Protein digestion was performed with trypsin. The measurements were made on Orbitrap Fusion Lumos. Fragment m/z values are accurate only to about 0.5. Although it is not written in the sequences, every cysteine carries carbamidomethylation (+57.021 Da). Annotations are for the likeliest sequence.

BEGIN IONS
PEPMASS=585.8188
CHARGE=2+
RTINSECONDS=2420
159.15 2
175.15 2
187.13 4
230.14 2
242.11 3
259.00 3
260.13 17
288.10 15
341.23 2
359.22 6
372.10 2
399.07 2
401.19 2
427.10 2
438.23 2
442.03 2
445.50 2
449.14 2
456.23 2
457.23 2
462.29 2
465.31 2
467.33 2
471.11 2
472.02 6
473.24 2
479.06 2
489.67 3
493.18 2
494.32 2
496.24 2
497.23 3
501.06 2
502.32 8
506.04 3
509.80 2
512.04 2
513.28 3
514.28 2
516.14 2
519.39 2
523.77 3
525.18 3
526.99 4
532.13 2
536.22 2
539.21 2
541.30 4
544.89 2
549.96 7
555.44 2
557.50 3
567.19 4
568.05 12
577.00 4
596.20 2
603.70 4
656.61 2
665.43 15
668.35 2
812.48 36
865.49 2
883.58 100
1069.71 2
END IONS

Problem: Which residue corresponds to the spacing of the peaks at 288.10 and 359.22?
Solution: The step is 71.12; alanine (A) has residue mass 71.04 and matches it.

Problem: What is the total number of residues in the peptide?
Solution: A total of 9 residues.

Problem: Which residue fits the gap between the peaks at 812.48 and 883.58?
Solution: Observed 71.10, residue mass 71.04, matched to alanine (A).

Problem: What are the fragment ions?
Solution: {"y_1 +R": 175.15, "y_4 +TLL": 502.32, "y_5 +Y": 665.43, "y_6 +F": 812.48, "y_7 +A": 883.58, "b_2 +TW": 288.10, "b_3 +A": 359.22, "b_3-H2O": 341.23, "a_2": 260.13, "precursor-H2O^2+": 577.00}

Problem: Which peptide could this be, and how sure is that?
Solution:
  TWAFYTLLR (prob. 0.99)

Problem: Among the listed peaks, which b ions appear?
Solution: b2 and b3.

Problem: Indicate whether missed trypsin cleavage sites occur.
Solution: No.

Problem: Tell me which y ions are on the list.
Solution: y1, y4, y5, y6 and y7.

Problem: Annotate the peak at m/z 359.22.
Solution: What appears at m/z 359.22 is b_3, namely the first 3 residues (TWA), charge 1+.